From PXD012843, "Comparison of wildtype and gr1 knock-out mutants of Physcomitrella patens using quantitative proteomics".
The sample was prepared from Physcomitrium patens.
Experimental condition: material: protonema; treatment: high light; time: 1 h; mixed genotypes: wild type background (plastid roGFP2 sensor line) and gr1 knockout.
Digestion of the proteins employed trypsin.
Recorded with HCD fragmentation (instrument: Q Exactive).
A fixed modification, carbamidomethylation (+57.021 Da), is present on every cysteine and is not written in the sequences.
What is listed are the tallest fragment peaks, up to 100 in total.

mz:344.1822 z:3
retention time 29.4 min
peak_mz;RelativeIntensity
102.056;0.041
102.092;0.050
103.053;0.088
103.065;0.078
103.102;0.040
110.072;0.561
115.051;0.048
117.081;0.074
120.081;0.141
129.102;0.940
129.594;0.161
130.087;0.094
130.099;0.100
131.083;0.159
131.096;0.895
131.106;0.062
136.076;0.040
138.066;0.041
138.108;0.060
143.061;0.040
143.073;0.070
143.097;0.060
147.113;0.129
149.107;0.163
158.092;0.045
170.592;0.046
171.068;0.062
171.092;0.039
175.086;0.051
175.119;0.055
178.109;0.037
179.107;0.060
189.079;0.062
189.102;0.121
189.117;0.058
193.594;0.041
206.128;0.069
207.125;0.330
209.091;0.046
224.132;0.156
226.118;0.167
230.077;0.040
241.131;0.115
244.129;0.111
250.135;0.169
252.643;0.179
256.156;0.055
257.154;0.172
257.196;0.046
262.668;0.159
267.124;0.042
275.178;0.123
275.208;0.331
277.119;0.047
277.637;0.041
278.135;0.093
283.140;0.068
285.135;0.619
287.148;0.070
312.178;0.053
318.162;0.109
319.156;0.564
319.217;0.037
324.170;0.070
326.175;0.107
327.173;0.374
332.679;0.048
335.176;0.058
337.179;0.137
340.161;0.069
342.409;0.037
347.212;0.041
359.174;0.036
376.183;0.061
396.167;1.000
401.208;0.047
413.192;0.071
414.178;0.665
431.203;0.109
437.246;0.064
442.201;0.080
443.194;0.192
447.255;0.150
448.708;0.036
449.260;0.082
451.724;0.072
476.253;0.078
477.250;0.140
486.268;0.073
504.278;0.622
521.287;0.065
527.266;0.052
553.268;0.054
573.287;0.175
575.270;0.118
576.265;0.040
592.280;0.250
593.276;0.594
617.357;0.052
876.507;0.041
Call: HFEIGGDKK
Posterior probability: 99%
Modified residues: none; Molecular formula: C46H71N13O14; Bonds covered: 6 of 8; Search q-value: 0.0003; Measured neutral mass: 1029.525 Da; Residues whose order the peaks leave open: H1-F2, G6-D7
Fragment matches: 147.113 = y1, 275.208 = y2, 138.108 = y2++, 447.255 = y4, 224.132 = y4++, 504.278 = y5, 252.643 = y5++, 617.357 = y6, 285.135 = b2, 143.073 = b2++, 414.178 = b3, 527.266 = b4, 129.102 = y1-H2O, 130.087 = y1-NH3, 257.196 = y2-H2O, 129.594 = y2-NH3++, 486.268 = y5-H2O, 244.129 = y5-NH3++, 267.124 = b2-H2O, 396.167 = b3-H2O, 230.077 = internal GGD, 102.056 = E immonium, 110.072 = H immonium, 120.081 = F immonium